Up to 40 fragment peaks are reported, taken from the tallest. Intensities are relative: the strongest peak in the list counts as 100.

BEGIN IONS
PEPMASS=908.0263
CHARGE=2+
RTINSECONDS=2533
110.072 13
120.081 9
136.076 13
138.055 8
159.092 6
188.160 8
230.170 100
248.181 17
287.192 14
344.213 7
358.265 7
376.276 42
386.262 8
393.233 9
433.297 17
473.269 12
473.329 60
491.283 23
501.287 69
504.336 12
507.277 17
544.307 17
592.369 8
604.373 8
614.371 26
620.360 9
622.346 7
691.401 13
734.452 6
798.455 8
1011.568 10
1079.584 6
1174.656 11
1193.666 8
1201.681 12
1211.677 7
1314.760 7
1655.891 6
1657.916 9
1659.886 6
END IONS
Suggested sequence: (tmt)-GVDLPSVNLSMPK(tmt)
Posterior probability: 0.99
Mods: a TMT 6/10/11-plex tag on the N-terminus and a TMT 6/10/11-plex tag on K13; Precursor error: +0.2 ppm; Explained intensity: 63%; Protein match: Neuroblast differentiation-associated protein AHNAK (AHNAK, Q09666); Protein's organism: Homo sapiens; Neutral mass: 1814.038 Da; Specificity: one end was not made by the enzyme; Residues whose order the peaks leave open: P5-S6, V7-N8
Explained peaks: whole tag at 230.170; b3 at 501.287; y2 at 473.329; y1 at 376.276; b4 at 614.371; y8-NH3^2+ at 544.307; b1 at 287.192; y4 at 691.401; y9 at 1201.681; b8 at 1011.568; b6 at 798.455; b10-H2O at 1193.666; y3 at 604.373; b2 at 386.262; b10 at 1211.677; a2 at 358.265; y10 at 1314.760

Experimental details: The sample material stems from Homo sapiens. Experimental condition: run type: fraction series; material: synovial tissue; mixed groups: rheumatoid arthritis pools and osteoarthritis pools; extract: high pH reversed-phase peptide fraction. Protein digestion was performed with trypsin. The spectra come from Q Exactive, and fragmentation was by HCD.